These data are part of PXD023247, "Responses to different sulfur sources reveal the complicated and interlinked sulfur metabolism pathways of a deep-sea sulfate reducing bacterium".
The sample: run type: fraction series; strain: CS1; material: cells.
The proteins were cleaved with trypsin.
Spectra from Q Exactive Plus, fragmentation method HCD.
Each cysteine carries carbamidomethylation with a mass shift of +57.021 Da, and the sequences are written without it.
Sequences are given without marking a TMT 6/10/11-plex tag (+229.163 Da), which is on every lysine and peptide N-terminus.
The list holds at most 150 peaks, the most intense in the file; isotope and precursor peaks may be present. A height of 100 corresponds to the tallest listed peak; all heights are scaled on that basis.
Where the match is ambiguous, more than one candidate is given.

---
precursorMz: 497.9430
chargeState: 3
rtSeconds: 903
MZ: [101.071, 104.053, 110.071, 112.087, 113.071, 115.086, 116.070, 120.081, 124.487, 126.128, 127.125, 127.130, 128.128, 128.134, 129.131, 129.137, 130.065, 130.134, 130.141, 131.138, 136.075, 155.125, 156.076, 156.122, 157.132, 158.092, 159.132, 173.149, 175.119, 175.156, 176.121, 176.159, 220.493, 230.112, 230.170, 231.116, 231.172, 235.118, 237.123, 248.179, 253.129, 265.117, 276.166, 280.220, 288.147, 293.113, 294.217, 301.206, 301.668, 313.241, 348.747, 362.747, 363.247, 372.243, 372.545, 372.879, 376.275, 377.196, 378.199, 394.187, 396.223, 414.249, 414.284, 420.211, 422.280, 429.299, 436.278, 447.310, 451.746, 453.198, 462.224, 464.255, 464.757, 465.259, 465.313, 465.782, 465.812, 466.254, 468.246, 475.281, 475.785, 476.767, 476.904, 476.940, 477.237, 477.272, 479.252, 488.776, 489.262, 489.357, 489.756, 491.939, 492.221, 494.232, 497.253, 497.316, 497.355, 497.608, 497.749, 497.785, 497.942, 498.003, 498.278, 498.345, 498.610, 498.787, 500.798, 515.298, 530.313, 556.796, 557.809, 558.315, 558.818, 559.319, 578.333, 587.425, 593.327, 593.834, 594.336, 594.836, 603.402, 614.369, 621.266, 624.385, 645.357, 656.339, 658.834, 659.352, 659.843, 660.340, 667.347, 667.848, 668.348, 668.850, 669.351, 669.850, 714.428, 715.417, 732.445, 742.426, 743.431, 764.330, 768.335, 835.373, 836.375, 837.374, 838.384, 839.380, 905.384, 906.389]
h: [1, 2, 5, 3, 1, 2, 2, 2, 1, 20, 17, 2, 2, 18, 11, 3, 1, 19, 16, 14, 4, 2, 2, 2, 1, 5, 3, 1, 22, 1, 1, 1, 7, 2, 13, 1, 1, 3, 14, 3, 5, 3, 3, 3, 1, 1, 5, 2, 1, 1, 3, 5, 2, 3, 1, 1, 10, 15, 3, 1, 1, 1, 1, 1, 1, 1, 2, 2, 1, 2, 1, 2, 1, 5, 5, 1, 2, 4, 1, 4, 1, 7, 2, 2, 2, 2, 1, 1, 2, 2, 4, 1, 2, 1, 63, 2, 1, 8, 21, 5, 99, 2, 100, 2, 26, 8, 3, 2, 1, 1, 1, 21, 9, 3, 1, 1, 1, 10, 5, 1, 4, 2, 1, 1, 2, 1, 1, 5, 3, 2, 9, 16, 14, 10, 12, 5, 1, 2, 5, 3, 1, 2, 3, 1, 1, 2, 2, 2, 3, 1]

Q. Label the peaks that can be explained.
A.
m/z 175.119: y1+ +R
m/z 377.196: y3+ +AM
m/z 492.221: y4+ +D
m/z 621.266: y5+ +E
m/z 768.335: y6+ +F
m/z 905.384: y7+ +H
m/z 453.198: y7++
m/z 587.425: b1+ +K
m/z 294.217: b1++
m/z 362.747: b2++ +H
m/z 436.278: b3++ +F
m/z 500.798: b4++ +E
m/z 558.315: b5++ +D
m/z 593.834: b6++ +A
m/z 659.352: b7++ +M
m/z 158.092: y1-NH3+
m/z 288.147: y2-H2O+
m/z 491.939: precursor-H2O+++
m/z 497.942: precursor+++
m/z 104.053: imm M
m/z 110.071: imm H
m/z 112.087: imm R-NH3
m/z 120.081: imm F
m/z 230.170: intact tag
m/z 126.128: tag reporter
m/z 127.125: tag reporter
m/z 127.130: tag reporter
m/z 128.128: tag reporter
m/z 128.134: tag reporter
m/z 129.131: tag reporter
m/z 129.137: tag reporter
m/z 130.134: tag reporter
m/z 130.141: tag reporter
m/z 131.138: tag reporter
m/z 176.121: y1+ 13C
m/z 231.172: intact tag 13C
m/z 363.247: b2++ 13C
m/z 378.199: y3+ 13C
m/z 498.278: precursor+++ 13C
m/z 498.610: precursor+++ 13C2
m/z 558.818: b5++ 13C
m/z 559.319: b5++ 13C2
m/z 594.336: b6++ 13C
m/z 594.836: b6++ 13C2
m/z 906.389: y7+ 13C

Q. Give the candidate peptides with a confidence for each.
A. KHFEDAMR
P(correct): 99%

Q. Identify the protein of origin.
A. (Fe-S)-binding protein (DQK91_09065, A0A6P1ZGE9), residues 264 to 271.

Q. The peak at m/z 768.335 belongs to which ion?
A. mz=768.335; ion=y6+; description=the last 6 residues (FEDAMR), charge 1+

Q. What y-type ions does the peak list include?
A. y1, y3, y4, y5, y6 and y7.

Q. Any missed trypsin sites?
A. 1 found, after K1.